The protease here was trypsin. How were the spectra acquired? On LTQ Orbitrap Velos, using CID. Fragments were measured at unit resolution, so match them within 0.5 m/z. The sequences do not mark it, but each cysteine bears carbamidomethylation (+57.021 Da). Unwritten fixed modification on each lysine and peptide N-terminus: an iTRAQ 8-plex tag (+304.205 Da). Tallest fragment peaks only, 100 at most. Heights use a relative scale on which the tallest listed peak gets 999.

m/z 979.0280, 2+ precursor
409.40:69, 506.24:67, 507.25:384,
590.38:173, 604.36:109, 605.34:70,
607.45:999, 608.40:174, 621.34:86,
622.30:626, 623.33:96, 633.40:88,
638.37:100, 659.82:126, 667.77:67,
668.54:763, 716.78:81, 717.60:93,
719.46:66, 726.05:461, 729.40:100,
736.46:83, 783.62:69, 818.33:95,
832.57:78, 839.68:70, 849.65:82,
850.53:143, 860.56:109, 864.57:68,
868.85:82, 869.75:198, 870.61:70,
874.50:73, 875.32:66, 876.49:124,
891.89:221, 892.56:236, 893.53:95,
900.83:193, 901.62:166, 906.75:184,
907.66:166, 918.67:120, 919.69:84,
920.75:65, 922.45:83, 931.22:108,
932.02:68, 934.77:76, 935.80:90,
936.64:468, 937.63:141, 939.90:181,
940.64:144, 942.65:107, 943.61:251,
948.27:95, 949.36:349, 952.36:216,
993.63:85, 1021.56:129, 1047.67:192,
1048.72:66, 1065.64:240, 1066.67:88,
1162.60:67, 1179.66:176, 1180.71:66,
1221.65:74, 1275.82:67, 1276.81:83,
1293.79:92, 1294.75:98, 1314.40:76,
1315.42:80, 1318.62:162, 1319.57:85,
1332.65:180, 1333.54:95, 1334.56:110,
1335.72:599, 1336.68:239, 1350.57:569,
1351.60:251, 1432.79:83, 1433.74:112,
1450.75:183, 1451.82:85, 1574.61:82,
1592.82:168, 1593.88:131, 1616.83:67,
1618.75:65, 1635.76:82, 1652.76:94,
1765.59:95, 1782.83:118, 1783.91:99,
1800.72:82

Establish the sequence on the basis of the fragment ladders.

The precursor, m/z 979.0280 with charge state 2+, has neutral mass 1956.041 Da.

y ladder, read from the C-terminal end, beginning with water plus a proton (19.018):
y2 607.45: +588.43 = a gap that may be K(+304.21) + R (this step gives no order)
y3 736.46: +129.01 = E
y4 849.65: +113.19 = L/I
y5 936.64: +86.99 = S
y6 1065.64: +129.00 = E
y8 1335.72: +270.08 = a gap that may be N + R (this step gives no order)
y9 1450.75: +115.03 = D
Interval from the last y ion to the full peptide (MH+): 506.30 = a gap that may be A + M, or D + S, or T + T, after taking off the terminal +304.21 (this step gives no order)

The b ions, taken from the N-terminus, build up from a proton (1.007):
b2 507.25: +506.24 = a gap that may be A + M, or D + S, or T + T, after taking off the terminal +304.21 (this step gives no order)
b3 622.30: +115.05 = D
b 1021.56: +399.26 = unidentified residues
b 1350.57: +329.01 = unidentified residues
b 1782.83: +432.26 = K(+304.21)
Gap between the last b ion and the whole peptide (MH+, less water): 156.21 = R

That gives [506.24 Da]D[270.08 Da]ESLEKR; these steps do not settle the rest. Mass does not tell L from I, so L stands for either.

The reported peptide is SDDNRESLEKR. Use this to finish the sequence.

[iTRAQ8plex]-SD accounts for the 506.24 gap (calc. 506.264).
NR accounts for the 270.08 gap (calc. 270.144).
Whole peptide: calculated 1956.049 Da, measured 1956.041.

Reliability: 0.99
Fragment matches: 607.45 -> y2; 736.46 -> y3; 849.65 -> y4; 936.64 -> y5; 1065.64 -> y6; 1335.72 -> y8; 668.54 -> y8²⁺; 1450.75 -> y9; 726.05 -> y9²⁺; 783.62 -> y10²⁺; 507.25 -> b2; 622.30 -> b3; 1021.56 -> b6; 1350.57 -> b9; 1782.83 -> b10; 590.38 -> y2-NH3; 832.57 -> y4-NH3; 1432.79 -> y9-H2O; 1433.74 -> y9-NH3; 604.36 -> b3-H2O; 874.50 -> b5-H2O; 1332.65 -> b9-H2O; 864.57 -> a5; 608.40 -> y2 13C; 623.33 -> b3 13C; 937.63 -> y5 13C; 1066.67 -> y6 13C; 1333.54 -> b9-H2O 13C; 1336.68 -> y8 13C; 1351.60 -> b9 13C; 1451.82 -> y9 13C; 1783.91 -> b10 13C